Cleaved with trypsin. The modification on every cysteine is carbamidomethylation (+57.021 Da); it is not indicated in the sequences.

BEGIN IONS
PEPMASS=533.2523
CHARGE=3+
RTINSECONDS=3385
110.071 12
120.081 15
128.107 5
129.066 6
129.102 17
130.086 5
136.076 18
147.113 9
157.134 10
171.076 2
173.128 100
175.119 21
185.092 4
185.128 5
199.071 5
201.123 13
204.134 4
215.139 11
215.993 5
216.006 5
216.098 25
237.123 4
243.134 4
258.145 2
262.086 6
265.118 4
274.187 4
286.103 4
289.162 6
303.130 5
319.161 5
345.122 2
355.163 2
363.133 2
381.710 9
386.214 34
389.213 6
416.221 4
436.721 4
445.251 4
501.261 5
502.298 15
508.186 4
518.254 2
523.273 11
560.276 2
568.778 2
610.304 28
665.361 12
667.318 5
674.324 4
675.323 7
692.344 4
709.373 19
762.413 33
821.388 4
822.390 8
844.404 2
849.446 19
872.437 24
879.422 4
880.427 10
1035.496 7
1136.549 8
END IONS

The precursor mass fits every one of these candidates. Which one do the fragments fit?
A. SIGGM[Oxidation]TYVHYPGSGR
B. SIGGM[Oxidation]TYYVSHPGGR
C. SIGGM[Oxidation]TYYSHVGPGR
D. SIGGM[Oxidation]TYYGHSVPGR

Option B: SIGGM[Oxidation]TYYVSHPGGR.

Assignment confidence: 99%
Ion assignments:
173.128 a2
386.214 y4
610.304 y6
872.437 y8
175.119 y1
709.373 y7
136.076 imm Y
201.123 b2
110.071 imm H
523.273 y5
1136.549 y10
1035.496 y9
262.086 internal GGM[Oxidation]
289.162 y3
265.118 internal TY
692.344 y7-NH3
237.123 internal TY-CO
436.721 y8²⁺
363.133 internal GGM[Oxidation]T
568.778 y10²⁺
518.254 y9²⁺
258.145 b3